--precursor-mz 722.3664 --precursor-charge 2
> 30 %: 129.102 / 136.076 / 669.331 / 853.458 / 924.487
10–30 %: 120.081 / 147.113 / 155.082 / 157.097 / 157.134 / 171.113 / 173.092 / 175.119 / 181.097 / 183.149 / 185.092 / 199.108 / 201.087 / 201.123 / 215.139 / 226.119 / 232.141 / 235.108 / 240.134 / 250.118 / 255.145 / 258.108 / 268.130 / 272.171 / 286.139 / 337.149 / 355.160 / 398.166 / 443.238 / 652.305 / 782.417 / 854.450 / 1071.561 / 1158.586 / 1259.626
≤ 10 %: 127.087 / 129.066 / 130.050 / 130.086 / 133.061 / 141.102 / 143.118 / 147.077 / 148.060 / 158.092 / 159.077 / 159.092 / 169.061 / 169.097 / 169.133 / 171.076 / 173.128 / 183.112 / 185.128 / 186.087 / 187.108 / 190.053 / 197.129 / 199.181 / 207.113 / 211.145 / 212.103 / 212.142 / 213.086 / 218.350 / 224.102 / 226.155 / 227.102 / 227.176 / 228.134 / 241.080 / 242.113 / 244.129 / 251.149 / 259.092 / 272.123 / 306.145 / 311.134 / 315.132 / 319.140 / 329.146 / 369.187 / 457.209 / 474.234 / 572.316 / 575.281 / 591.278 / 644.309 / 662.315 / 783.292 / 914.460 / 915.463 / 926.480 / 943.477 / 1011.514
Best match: SPTSFAAIPEGNPR, confident, 99%
PTMs: none
Formula: C63H98N18O21
Theoretical neutral mass: 1442.7154 Da
Error: +2.0 ppm
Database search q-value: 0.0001
Precursor neutral mass: 1442.718 Da
Peak assignments:
* 669.33 = y(6)
* 853.46 = y(8)
* 924.49 = y(9)
* 120.08 = imm F
* 175.12 = y(1)
* 443.24 = y(4)
* 157.10 = a(2)
* 782.42 = y(7)
* 185.09 = b(2)
* 272.17 = y(2)
* 255.15 = y(2)-NH3
* 1071.56 = y(10)
* 1158.59 = y(11)
* 171.11 = int PT-CO
* 268.13 = b(3)-H2O
* 199.11 = int PT
* 355.16 = b(4)-H2O
* 157.13 = int AI-CO
* 398.17 = int PEGN
* 652.31 = y(6)-NH3
* 183.15 = int IP-CO
* 1259.63 = y(12)
* 854.45 = b(9)-H2O
* 181.10 = int PT-H2O
* 286.14 = b(3)
* 235.11 = int SF
* 227.10 = int PE
* 185.13 = int AI
* 591.28 = b(6)
* 644.31 = b(7)-H2O
* 211.15 = int IP
* 662.32 = b(7)
* 369.19 = y(3)-NH3
* 212.10 = int NP
* 207.11 = int SF-CO
* 158.09 = y(1)-NH3
* 306.15 = int SFA
* 575.28 = int PTSFAA

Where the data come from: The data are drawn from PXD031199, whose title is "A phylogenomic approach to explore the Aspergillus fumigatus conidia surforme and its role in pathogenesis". Conditions of this sample: material: conidial surface peptides (trypsin shaving); medium: potato dextrose agar. Proteolysis: trypsin. What were the spectra measured on? Q Exactive HF.